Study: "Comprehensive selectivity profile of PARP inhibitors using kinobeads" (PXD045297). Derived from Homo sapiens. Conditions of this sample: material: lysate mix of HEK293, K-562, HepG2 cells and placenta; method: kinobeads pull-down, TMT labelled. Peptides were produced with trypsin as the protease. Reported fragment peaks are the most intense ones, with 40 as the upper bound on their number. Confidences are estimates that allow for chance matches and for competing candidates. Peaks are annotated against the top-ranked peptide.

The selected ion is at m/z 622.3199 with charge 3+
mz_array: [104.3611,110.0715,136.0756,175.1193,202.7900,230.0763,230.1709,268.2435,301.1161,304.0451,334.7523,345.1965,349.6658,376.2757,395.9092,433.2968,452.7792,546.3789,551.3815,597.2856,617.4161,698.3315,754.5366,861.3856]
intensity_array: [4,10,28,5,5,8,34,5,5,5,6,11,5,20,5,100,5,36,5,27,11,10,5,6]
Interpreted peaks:
110.0715 immonium H
136.0756 immonium Y
230.0763 internal ND
230.1709 tag ion
301.1161 internal AND
345.1965 b1
349.6658 b4++
376.2757 y1
433.2968 y2
546.3789 y3
597.2856 b3
617.4161 y4
698.3315 b4
861.3856 b5
Matches:
  [+229.1629]-DHDTYSANDAIGK[+229.1629] | near certain, 99%
Molecular formula: C74[13C]8H127N19[15N]2O28
Calculated mass: 1863.9369 Da
Error: +0.5 ppm
Intensity explained: 87%
Cleavages seen: 8 of 12
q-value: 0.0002
Species: Homo sapiens
Precursor neutral mass: 1863.938 Da
Termini: one end was not made by the enzyme